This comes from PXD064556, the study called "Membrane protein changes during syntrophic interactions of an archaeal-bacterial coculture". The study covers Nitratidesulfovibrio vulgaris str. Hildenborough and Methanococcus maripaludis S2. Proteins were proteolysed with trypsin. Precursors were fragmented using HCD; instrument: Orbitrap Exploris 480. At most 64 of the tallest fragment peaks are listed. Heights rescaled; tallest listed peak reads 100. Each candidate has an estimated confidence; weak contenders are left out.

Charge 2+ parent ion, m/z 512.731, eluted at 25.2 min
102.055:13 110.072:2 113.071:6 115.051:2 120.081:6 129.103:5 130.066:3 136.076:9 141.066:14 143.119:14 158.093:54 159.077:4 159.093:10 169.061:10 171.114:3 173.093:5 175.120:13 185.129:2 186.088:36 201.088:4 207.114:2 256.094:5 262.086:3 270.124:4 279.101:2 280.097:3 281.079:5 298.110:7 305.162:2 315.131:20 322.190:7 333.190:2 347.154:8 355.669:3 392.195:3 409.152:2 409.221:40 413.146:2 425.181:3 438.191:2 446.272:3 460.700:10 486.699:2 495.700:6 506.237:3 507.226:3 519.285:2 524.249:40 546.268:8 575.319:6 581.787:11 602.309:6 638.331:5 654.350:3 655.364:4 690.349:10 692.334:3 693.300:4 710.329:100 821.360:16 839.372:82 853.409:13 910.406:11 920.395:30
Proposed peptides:
1. NAEWDSFR [99%]
Modified residues: none; Monoisotopic mass: 1023.4410 Da; Bonds covered: 7 of 7; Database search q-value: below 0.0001; Measured neutral mass: 1023.447 Da; Stretches of unproven order: none
Peak labels: imm E 102.055; imm F 120.081; a2 158.093; imm W 159.093; b2-NH3 169.061; internal-AE-CO 173.093; y1 175.120; b2 186.088; internal-AE 201.088; y2-NH3 305.162; b3 315.131; y2 322.190; y5-NH3^2+ 347.154; y5^2+ 355.669; y3-NH3 392.195; y3 409.221; y4-H2O 506.237; y4-NH3 507.226; y4 524.249; y5-NH3 693.300; y5 710.329; y6-H2O 821.360; y6 839.372; y7 910.406